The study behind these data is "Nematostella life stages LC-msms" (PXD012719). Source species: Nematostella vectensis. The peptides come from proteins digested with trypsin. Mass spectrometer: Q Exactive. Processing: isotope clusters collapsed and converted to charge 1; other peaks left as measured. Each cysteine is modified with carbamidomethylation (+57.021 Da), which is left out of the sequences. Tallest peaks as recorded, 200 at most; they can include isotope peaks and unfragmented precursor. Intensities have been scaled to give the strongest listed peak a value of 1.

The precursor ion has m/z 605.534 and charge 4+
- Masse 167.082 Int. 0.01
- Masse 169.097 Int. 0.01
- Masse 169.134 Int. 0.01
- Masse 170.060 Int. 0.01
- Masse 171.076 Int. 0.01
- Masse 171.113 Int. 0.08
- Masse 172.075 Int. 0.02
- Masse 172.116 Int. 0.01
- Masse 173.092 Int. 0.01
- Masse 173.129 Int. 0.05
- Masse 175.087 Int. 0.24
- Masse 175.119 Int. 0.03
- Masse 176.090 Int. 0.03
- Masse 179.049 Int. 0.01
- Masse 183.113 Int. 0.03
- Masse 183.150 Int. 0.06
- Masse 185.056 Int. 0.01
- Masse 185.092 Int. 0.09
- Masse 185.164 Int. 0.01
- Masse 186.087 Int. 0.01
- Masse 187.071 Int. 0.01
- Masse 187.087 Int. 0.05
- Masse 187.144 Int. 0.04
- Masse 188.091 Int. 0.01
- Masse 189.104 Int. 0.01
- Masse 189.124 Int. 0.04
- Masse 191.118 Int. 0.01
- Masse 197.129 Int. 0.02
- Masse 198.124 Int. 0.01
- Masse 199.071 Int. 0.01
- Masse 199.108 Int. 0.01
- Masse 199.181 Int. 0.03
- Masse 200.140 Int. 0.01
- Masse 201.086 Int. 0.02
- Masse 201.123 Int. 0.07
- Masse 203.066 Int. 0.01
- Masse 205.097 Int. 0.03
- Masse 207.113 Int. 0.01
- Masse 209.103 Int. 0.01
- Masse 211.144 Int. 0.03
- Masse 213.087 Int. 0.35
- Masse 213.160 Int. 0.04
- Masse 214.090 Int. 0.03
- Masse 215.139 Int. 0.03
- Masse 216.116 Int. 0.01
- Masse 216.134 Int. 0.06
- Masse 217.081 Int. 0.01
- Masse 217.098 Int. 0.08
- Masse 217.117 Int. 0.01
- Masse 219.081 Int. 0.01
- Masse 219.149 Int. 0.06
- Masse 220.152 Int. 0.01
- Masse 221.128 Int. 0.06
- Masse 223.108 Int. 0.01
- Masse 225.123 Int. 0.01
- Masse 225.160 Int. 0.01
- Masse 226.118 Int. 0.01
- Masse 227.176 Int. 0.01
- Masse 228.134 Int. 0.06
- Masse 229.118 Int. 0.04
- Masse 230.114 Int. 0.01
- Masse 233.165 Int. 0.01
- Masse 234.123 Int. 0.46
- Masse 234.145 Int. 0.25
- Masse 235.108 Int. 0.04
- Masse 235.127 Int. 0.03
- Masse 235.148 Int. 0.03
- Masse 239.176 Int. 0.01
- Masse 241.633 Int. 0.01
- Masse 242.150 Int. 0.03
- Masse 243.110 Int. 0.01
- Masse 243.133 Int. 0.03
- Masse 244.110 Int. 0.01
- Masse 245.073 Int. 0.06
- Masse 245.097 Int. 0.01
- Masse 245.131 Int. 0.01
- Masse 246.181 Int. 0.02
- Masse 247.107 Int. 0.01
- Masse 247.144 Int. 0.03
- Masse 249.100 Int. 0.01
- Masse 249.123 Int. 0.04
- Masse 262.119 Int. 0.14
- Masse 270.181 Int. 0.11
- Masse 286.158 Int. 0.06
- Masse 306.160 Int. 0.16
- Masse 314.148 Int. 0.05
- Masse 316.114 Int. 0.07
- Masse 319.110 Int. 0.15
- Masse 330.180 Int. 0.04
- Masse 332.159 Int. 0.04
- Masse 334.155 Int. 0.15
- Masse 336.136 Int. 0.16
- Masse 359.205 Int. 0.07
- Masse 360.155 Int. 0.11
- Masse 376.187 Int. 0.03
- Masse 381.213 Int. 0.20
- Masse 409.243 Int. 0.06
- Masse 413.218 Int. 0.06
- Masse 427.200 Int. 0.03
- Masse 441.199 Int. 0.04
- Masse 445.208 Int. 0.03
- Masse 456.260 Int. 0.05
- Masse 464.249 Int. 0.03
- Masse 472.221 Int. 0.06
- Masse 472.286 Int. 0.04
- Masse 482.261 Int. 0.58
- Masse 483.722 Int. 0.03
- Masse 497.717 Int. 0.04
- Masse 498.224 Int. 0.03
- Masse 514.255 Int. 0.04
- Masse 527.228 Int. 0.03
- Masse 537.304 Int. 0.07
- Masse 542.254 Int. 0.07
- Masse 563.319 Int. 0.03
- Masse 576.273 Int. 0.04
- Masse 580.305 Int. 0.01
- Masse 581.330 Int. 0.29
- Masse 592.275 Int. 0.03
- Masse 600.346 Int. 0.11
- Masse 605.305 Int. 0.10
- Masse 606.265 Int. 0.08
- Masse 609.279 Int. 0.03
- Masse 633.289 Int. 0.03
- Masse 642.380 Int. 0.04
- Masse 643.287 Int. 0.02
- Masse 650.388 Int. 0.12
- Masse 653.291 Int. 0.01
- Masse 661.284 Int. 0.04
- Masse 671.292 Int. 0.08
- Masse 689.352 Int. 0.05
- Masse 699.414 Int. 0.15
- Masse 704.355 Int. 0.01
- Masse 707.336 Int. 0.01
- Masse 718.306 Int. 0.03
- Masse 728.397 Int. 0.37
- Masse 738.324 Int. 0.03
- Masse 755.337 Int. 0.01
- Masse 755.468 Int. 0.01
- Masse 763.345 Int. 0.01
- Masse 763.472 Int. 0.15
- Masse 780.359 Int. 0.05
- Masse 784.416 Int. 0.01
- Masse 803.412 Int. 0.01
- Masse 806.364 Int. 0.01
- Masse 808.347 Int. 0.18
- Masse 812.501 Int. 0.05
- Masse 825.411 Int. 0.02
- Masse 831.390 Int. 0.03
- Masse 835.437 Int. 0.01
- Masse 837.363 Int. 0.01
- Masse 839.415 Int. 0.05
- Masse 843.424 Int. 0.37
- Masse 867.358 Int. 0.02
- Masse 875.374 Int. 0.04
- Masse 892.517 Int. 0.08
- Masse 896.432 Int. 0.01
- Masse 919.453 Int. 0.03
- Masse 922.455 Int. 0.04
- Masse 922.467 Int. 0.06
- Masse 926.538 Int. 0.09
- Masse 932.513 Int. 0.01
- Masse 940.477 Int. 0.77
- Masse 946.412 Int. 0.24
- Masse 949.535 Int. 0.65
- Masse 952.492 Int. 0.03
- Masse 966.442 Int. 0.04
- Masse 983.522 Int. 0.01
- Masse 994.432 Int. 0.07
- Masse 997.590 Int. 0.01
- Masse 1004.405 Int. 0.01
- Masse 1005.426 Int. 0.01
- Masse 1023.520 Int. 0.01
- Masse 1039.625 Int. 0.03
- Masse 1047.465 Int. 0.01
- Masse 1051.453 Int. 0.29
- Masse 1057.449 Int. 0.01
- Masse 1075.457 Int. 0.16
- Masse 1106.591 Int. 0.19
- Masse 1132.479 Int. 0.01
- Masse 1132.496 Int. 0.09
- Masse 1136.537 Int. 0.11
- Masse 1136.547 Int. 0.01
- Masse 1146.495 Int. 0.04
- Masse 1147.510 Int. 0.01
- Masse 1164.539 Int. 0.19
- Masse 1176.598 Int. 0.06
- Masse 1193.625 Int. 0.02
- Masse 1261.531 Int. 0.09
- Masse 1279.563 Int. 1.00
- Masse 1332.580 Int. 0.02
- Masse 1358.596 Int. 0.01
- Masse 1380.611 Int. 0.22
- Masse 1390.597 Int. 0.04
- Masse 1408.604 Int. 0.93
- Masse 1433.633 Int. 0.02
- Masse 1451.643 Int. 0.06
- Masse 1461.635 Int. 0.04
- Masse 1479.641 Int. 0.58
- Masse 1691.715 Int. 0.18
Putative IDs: {"FWAHEHWGLDEAPDFVTFSK": "confident"}
Share of listed intensity explained: 59% | Backbone bonds with an ion: 16 of 19 | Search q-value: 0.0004 | Source protein: (S)-3-amino-2-methylpropionate transaminase (NEMVEDRAFT_v1g227385, A7SPT6) | Location: 293-312 | Precursor neutral mass: 2418.107 Da | Order taken from the database: F1-W2, A3-H4, S19-K20
Annotation: b10 = 1279.563; b11 = 1408.604; y8 = 940.477; b12 = 1479.641; y4 = 482.261; y6 = 728.397; y7 = 843.424; int. PD = 213.087; y5 = 581.330; b8 = 1051.453; y2 = 234.145; a11 = 1380.611; y3 = 381.213; b9 = 1164.539; b6 = 808.347; b14 = 1691.715; a2 = 306.160; b2 = 334.155; a9 = 1136.537; int. PDF = 360.155; int. PD-CO = 185.092; int. GL = 171.113; b5 = 671.292; int. FS-H2O = 217.098; b4 = 542.254; int. VT = 201.123; int. DEA = 316.114; b7 = 994.432; a12 = 1451.643; int. WGLD = 472.221; int. FV-CO = 219.149; y2-H2O = 216.134; y8-H2O = 922.467; int. TF-CO = 221.128; a6 = 780.359; int. VT-CO = 173.129; int. LD = 229.118; int. TF = 249.123; a4 = 514.255; int. FS = 235.108; b11-H2O = 1390.597; b12-H2O = 1461.635; a7 = 966.442; b7^2 = 497.717; int. PD M+1 = 214.090; int. FV = 247.144; int. VT-H2O = 183.113; y4-H2O = 464.249; y5-H2O = 563.319; y2 M+1 = 235.148; y7-H2O = 825.411; int. EA = 201.086; int. AH = 209.103; int. FS-CO = 207.113; b14-H2O^2 = 837.363; int. WG = 244.110; y2-NH3 = 217.117; int. PDFVTF = 707.336; y4^2 = 241.633; int. EA-CO = 173.092; int. AP = 169.097; int. FV-CO M+1 = 220.152; int. GL M+1 = 172.116